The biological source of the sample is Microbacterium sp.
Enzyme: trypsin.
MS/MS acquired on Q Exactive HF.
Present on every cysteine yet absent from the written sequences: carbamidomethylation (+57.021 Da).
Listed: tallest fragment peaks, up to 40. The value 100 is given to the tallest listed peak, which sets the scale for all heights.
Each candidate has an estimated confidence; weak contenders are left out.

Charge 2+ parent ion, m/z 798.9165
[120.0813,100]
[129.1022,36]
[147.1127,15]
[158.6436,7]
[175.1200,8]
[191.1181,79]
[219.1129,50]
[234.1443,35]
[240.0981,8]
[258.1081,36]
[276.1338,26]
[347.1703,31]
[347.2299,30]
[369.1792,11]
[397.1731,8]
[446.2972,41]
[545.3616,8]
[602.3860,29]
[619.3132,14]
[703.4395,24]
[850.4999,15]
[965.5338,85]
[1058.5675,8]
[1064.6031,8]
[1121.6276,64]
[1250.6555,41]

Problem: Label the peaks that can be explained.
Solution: 147.1127 y1 +K, 234.1443 y2 +S, 347.2299 y3 +L, 446.2972 y4 +V, 545.3616 y5 +V, 602.3860 y6 +G, 703.4395 y7 +T, 850.4999 y8 +F, 965.5338 y9 +D, 1064.6031 y10 +V, 1121.6276 y11 +G, 1250.6555 y12 +E, 219.1129 b2 +AF, 347.1703 b3 +Q, 129.1022 y1-H2O, 191.1181 a2, 240.0981 int(QE-H2O), 258.1081 int(QE), 276.1338 int(FQ), 120.0813 F immonium

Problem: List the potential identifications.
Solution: AFQEGVDFTGVVLSK
Confidence: 99%